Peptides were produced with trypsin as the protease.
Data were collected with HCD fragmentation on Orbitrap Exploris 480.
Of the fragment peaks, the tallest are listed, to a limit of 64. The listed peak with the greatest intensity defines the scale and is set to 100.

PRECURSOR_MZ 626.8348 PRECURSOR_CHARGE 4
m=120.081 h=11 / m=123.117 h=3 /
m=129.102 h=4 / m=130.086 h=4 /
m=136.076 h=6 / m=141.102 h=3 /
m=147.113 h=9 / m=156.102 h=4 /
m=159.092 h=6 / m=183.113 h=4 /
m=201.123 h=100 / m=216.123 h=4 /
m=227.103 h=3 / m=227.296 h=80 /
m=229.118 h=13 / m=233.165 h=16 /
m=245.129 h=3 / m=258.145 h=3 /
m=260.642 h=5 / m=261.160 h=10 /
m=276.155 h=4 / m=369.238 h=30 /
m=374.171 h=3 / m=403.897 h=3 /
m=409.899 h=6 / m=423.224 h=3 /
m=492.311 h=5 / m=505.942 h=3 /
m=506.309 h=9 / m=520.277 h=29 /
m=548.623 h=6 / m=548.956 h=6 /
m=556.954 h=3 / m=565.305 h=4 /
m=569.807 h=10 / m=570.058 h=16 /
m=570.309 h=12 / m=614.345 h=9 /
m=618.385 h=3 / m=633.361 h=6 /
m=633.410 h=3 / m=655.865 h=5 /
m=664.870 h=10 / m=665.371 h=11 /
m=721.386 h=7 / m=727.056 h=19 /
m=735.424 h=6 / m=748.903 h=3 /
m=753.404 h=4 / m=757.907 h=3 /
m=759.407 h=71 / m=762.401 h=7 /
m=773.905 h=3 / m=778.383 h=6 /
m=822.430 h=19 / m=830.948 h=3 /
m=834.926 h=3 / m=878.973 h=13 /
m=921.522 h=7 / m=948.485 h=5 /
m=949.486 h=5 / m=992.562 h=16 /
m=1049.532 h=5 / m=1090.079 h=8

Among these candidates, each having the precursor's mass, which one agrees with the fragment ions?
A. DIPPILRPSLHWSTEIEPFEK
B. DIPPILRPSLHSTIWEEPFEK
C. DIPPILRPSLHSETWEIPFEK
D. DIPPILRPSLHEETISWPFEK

Best fit: C
Matched b and y ions stand at 10 for A, 9 for B, 13 for C and 9 for D.

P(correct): 0.99
Annotation: 147.11 y1, 276.16 y2, 520.28 y4, 260.64 y4++, 633.36 y5, 762.40 y6, 948.49 y7, 1049.53 y8, 1090.08 y18++, 727.06 y18+++, 759.41 y19+++, 569.81 y19++++, 229.12 b2, 423.22 b4, 129.10 y1-H2O, 130.09 y1-NH3, 258.15 y2-H2O, 201.12 a2, 245.13 int PF, 374.17 int PFE, 120.08 Imm-F, 159.09 Imm-W, 570.06 y19++++ 13C, 570.31 y19++++ 13C2, 949.49 y7 13C